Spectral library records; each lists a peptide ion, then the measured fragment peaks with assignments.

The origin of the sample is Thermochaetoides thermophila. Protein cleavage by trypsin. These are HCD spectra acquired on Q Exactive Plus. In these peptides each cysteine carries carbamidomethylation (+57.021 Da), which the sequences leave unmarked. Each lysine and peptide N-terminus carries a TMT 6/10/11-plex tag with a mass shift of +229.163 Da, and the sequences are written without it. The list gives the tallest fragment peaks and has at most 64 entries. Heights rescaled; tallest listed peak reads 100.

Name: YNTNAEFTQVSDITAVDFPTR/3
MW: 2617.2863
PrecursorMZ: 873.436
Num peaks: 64
101.071 3 imm. Q
102.055 3 imm. E
120.080 33 imm. F
173.464 6
173.473 2
175.118 7 y_1
201.086 4 internal AE
221.127 3 internal FT-CO
230.113 12 internal TQ
230.170 6 intact tag
231.112 9 internal FT-H2O
248.180 5
249.122 7 internal FT
342.144 3
352.680 3
356.191 9 y_3-NH3
359.170 4 internal FTQ-H2O
360.155 3 internal DFP
361.686 6
373.218 17 y_3
376.274 5
377.181 5 internal FTQ
393.232 3 b_1
397.204 13
453.212 5
461.725 10
503.261 2 y_4-NH3
507.276 6 b_2
520.286 58 y_4
535.259 6
568.266 4
576.779 9
585.289 5
585.785 15
608.322 8 b_3
635.313 15 y_5
640.807 6
699.348 6
701.438 4
722.366 23 b_4
734.382 15 y_6
765.409 5 a_5
793.402 37 b_5
805.419 19 y_7
838.409 4
889.470 2
894.449 7 a_6
905.419 6 b_6-NH3
906.467 44 y_8
921.440 4
922.445 100 b_6
1019.550 19 y_9
1041.515 5 a_7
1069.513 34 b_7
1126.536 3
1134.575 16 y_10
1152.551 8 b_8-H2O
1170.559 15 b_8
1221.608 52 y_11
1280.600 2 b_9-H2O
1298.619 11 b_9
1320.677 14 y_12
1397.691 3 b_10
1448.737 4 y_13
Estimated probability: 0.99

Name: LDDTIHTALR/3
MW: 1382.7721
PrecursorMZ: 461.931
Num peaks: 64
110.071 100 imm. H
158.092 5 y_1-NH3
173.092 3 internal TA
175.119 28 y_1
187.144 3
230.170 10 intact tag
239.113 8 internal HT
251.150 2 internal IH
271.176 9 y_2-NH3
283.204 7
288.202 6 y_2
290.171 27 y_5-H2O²⁺
297.202 12
299.176 30 y_5²⁺
314.678 3
315.258 6 a_1
338.720 3
343.253 23 b_1
359.028 18
359.239 19 y_3
370.719 2
376.275 4
401.286 8
416.261 5
423.234 3 internal IHTA
428.342 5
429.088 5
433.229 4
440.932 21
442.276 4 y_4-H2O
443.258 3 y_4-NH3
455.927 11 prec-H2O³⁺
456.338 39
458.281 19 b_2
460.287 82 y_4
470.271 9
492.754 3
501.324 4
504.271 4 b_7-H2O²⁺
513.275 3 b_7²⁺
516.313 10
562.308 3
572.306 4
573.307 95 b_3
579.335 16 y_5-H2O
580.328 5
593.397 7
597.346 67 y_5
627.346 3
630.324 13
645.356 15
646.360 16 a_4
655.341 3
656.344 16 b_4-H2O
673.353 4
674.355 93 b_4
710.433 6 y_6
715.418 3
728.393 24
743.412 4
759.444 17 a_5
769.428 4 b_5-H2O
787.439 33 b_5
1041.532 3 y_9
Estimated probability: 0.99

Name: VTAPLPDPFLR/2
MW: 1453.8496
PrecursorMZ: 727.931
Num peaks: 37
102.615 1
173.470 2
175.118 7 y_1
176.159 1
211.144 1 internal PL
213.086 1 internal PD
217.133 2 internal PF-CO
230.169 9 intact tag
245.128 2 internal PF
271.175 2 y_2-NH3
301.243 6 a_1
329.237 11 b_1
358.212 1 internal PFL
386.258 1
423.223 2 internal PLPD
430.285 11 b_2
457.296 2
473.327 4 a_3
483.312 2 b_3-H2O
501.322 19 b_3
515.296 5 y_4-NH3
532.323 100 y_4
598.374 2 b_4
683.464 3 a_5
711.459 13 b_5
744.403 2 y_6
851.555 1
922.534 2
923.538 54 b_7
954.538 10 y_8
1025.575 4 y_9
1126.622 11 y_10
1167.658 1 b_9
1225.688 2
1280.728 1
1296.728 5
1297.727 13
Estimated probability: 0.99